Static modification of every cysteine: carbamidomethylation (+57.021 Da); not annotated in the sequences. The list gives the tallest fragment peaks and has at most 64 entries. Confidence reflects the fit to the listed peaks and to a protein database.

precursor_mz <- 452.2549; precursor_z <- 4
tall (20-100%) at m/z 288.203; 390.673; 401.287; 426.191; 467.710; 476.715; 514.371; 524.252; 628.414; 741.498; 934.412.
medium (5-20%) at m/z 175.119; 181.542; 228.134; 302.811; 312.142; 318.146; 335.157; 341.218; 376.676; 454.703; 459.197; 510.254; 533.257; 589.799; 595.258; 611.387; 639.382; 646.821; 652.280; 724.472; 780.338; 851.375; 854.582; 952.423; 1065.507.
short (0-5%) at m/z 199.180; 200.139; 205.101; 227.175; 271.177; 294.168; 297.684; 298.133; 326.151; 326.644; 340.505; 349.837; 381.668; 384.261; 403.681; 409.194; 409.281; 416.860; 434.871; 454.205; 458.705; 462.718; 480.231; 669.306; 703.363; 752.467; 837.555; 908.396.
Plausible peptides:
#1 RHDADGQATLLNLLLR (near certain)
Theoretical neutral mass: 1804.9908 Da; Precursor mass error: -0.2 ppm; Share of listed intensity explained: 84%; Bonds covered: 14 of 15; Species: Homo sapiens; Neutral mass: 1804.990 Da; Order not shown by the fragments: R1-H2
Peak annotations:
* 467.710 = b9-H2O++
* 628.414 = y5
* 390.673 = b7++
* 401.287 = y3
* 476.715 = b9++
* 426.191 = b8++
* 514.371 = y4
* 741.498 = y6
* 524.252 = b10-H2O++
* 288.203 = y2
* 934.412 = b9-H2O
* 780.338 = b7
* 724.472 = y6-NH3
* 533.257 = b10++
* 175.119 = y1
* 952.423 = b9
* 611.387 = y5-NH3
* 851.375 = b8
* 228.134 = LN internal
* 854.582 = y7
* 595.258 = b5
* 646.821 = b12++
* 652.280 = b6
* 589.799 = b11++
* 1065.507 = b10
* 341.218 = LLN internal
* 318.146 = b9+++
* 837.555 = y7-NH3
* 326.644 = b6++
* 200.139 = LN-CO internal
* 199.180 = LL-CO internal
* 298.133 = b5++
* 409.194 = b3
* 381.668 = b7-H2O++
* 480.231 = b4
* 227.175 = LL internal
* 205.101 = b3++
* 271.177 = y2-NH3
* 294.168 = b2
* 384.261 = y3-NH3
* 703.363 = b13++

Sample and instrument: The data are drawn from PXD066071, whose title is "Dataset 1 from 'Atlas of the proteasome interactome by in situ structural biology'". Source organism: Homo sapiens. In situ photo-crosslinking (SDA, UV) of HCT116 cells with a tagged proteasome subunit, followed by pull-down and crosslinking mass spectrometry to map proteasome interactions. These runs are size-exclusion fractions of enriched crosslinked peptides from the 26S proteasome, measured with a BoxCar method. Recorded for this sample: treatment: in situ SDA crosslinking with UV; fraction: SEC fraction 10. Proteins were digested with trypsin. Note that the instrument was Orbitrap Eclipse.